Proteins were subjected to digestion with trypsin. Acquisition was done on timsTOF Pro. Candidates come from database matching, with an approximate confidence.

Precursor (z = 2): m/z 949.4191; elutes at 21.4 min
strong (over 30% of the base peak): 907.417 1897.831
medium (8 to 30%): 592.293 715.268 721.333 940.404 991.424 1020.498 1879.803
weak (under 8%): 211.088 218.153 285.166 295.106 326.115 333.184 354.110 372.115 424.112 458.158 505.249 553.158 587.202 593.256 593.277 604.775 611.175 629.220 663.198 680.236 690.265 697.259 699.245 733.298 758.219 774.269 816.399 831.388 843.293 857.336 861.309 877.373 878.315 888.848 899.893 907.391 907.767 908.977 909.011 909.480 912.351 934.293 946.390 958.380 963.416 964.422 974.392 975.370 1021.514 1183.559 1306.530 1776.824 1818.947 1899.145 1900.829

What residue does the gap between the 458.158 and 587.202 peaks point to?
A difference of 129.044 is observed; it matches glutamate (E), residue mass 129.043.

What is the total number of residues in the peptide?
Residue count: 16.

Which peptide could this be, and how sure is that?
NNNDEQYIWESTADAK
P(correct): 99%

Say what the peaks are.
y8 at 907.417, y6 at 592.293, y7 at 721.333, b6 at 715.268, prec-18^2+ at 940.404, y9 at 1020.498, b8 at 991.424, b7 at 878.315, b8-17 at 974.392, y10 at 1183.559, b4 at 458.158, b5 at 587.202, b7-17 at 861.309, b6-18 at 697.259, y2 at 218.153, b3-17 at 326.115, b10 at 1306.530, a8 M+1 at 964.422, a8 at 963.416

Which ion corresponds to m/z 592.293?
The signal at m/z 592.293 corresponds to y6, namely the last 6 residues (STADAK), charge 1+.

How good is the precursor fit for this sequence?
That is an error of +5.8 ppm, since the calculated m/z is 949.4136.